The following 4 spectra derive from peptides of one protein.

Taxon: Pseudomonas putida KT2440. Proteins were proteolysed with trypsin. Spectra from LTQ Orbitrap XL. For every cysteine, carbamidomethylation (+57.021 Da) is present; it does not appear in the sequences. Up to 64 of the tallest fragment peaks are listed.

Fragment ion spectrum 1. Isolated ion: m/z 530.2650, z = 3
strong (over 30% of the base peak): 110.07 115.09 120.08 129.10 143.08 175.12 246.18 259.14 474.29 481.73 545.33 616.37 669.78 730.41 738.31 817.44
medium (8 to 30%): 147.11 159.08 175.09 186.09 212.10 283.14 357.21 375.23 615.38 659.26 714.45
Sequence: AASAAGDDLSNAAVEVK - 99%
Assigned peaks:
- 115.09: a2
- 129.10: y1-H2O
- 143.08: b2
- 147.11: y1
- 159.08: internal AS
- 186.09: internal NA
- 212.10: b3-H2O
- 246.18: y2
- 283.14: b4-H2O
- 357.21: y3-H2O
- 375.23: y3
- 474.29: y4
- 545.33: y5
- 616.37: y6
- 659.26: b8
- 730.41: y7
- 817.44: y8

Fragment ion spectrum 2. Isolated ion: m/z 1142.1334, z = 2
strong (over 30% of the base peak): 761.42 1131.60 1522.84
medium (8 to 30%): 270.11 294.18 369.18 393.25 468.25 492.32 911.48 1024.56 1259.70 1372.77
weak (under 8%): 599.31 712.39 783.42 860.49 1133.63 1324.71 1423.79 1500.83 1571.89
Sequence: ILEQDLAQLKGDVVPGDVVFK - 99%
Assigned peaks:
- 270.11: internal PGD
- 294.18: y2
- 369.18: internal VPGD
- 393.25: y3
- 492.32: y4
- 599.31: b5
- 712.39: b6
- 761.42: y7
- 783.42: b7
- 860.49: y8
- 911.48: b8
- 1024.56: b9
- 1131.60: y11
- 1133.63: precursor-NH3++
- 1259.70: y12
- 1324.71: b12
- 1372.77: y13
- 1423.79: b13
- 1500.83: y14
- 1522.84: b14

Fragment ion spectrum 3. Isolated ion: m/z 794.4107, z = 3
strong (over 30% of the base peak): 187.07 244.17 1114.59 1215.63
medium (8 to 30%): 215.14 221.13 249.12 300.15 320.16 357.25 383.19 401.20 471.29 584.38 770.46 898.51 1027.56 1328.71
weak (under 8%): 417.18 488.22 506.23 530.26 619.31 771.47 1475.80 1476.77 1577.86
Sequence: DAITFAWTFLTSEQWLNLPK - 99%
Assigned peaks:
- 187.07: b2
- 215.14: internal IT
- 221.13: internal TF-CO
- 244.17: y2
- 249.12: internal TF
- 300.15: b3
- 320.16: internal TFA
- 357.25: y3
- 383.19: b4-H2O
- 401.20: b4
- 471.29: y4
- 530.26: b5-H2O
- 584.38: y5
- 619.31: b6
- 770.46: y6
- 898.51: y7
- 1027.56: y8
- 1114.59: y9
- 1215.63: y10
- 1328.71: y11
- 1475.80: y12

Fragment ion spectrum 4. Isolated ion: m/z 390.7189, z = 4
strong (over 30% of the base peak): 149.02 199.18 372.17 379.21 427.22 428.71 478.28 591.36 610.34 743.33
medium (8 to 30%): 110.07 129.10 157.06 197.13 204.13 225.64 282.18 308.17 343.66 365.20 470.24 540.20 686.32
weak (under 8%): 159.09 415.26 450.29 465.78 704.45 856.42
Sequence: LGHAVILLGSEHEGK - 99%
Assigned peaks:
- 110.07: Imm-H
- 129.10: y1-H2O
- 204.13: y2
- 308.17: b3
- 343.66: y6++
- 365.20: internal GHAV
- 372.17: y7++
- 379.21: b4
- 428.71: y8++
- 470.24: y4
- 478.28: b5
- 591.36: b6
- 686.32: y6
- 704.45: b7
- 743.33: y7
- 856.42: y8

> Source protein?
Alanine--tRNA ligase (alaS, Q88EI8).

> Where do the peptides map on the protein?
DAITFAWTFLTSEQWLNLPK (104-123), ILEQDLAQLKGDVVPGDVVFK (375-395), AASAAGDDLSNAAVEVK (752-768), LGHAVILLGSEHEGK (796-810).

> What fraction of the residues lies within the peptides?
Coverage 8% (73/874 residues).